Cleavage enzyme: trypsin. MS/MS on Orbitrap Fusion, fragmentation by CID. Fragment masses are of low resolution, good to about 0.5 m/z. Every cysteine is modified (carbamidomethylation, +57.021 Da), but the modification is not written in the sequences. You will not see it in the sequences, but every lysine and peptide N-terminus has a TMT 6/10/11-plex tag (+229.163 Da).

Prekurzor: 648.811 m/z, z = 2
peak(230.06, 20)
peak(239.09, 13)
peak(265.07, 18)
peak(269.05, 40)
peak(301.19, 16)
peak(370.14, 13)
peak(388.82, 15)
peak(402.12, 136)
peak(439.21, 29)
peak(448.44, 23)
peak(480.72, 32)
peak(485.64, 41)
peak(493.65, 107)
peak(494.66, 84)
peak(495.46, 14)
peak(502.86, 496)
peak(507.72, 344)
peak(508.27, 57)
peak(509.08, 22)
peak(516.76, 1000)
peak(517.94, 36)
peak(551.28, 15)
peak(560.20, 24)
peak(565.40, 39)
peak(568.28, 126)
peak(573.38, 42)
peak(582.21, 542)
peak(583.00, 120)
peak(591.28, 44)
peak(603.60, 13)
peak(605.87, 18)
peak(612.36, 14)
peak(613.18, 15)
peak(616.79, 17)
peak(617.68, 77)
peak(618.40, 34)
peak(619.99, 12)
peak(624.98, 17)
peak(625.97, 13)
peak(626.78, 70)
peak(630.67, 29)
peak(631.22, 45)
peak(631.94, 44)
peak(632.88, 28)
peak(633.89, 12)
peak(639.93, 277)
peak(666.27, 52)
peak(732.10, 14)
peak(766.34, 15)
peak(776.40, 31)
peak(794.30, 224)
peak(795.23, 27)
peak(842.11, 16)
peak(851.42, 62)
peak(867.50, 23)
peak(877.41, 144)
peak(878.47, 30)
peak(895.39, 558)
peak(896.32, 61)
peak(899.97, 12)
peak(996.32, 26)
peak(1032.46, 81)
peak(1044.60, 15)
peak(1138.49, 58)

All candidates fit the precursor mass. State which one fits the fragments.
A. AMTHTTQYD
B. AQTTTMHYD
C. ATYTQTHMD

Answer: C

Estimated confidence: 0.99
Explained peaks:
631.22: y5
996.32: y8
565.40: b3
666.27: b4
794.30: b5
1032.46: b7
516.76: b7²⁺
582.21: b8²⁺
776.40: b5-H2O
877.41: b6-H2O
507.72: b7-H2O²⁺
867.50: a6
402.12: y3 or b2
895.39: b6 or y7
639.93: precursor-H2O²⁺
795.23: b5 M+1